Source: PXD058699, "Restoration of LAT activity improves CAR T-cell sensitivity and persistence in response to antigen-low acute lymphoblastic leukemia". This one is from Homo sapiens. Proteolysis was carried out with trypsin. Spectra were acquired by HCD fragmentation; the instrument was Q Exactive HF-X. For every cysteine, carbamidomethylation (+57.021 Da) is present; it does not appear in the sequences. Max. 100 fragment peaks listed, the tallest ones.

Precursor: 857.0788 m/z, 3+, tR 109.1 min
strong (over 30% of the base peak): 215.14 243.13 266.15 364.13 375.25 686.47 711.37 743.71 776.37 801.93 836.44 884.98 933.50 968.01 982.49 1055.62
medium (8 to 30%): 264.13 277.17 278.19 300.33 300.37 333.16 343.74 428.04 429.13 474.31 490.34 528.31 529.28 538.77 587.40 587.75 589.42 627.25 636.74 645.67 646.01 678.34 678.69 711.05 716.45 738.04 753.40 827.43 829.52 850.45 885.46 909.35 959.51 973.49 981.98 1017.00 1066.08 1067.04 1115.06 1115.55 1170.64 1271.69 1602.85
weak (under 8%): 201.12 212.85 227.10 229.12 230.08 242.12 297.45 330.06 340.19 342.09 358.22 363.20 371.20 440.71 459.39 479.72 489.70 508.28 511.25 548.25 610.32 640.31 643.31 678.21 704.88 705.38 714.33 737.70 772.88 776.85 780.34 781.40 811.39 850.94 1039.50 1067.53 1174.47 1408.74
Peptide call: LEPVS(+79.97)PPS(+79.97)PPHTDPELELVPPR(+6.02) - 99%
Modifications: phosphorylation on S5, phosphorylation on S8 and a heavy SILAC label on R22; Elemental formula: C103[13C]6H173N27O40P2; Monoisotopic mass: 2568.2010 Da; Error: +5.3 ppm; Matched intensity: 51%; Backbone bonds with an ion: 15 of 21; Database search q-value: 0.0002; Neutral mass: 2568.215 Da
Fragment ions: 215.14 = a2, 227.10 = int EP, 243.13 = b2, 278.19 = y2, 340.19 = b3, 358.22 = y3-NH3, 364.13 = int PVS(+79.97), 375.25 = y3, 474.31 = y4, 508.28 = b5-H3PO4, 528.31 = y9^2, 548.25 = int PPHTD, 587.40 = y5, 704.88 = y12^2, 705.38 = y12^2 13C, 716.45 = y6, 753.40 = y13^2, 776.37 = y20^3, 801.93 = y14^2, 829.52 = y7, 836.44 = y15-H3PO4^2, 884.98 = y16-H3PO4^2, 933.50 = y17-H3PO4^2, 973.49 = y17-H2O^2, 982.49 = y17^2, 1017.00 = y18-H3PO4^2, 1055.62 = y9, 1115.06 = y20-H3PO4^2, 1170.64 = y10, 1271.69 = y11, 1408.74 = y12, 1602.85 = y14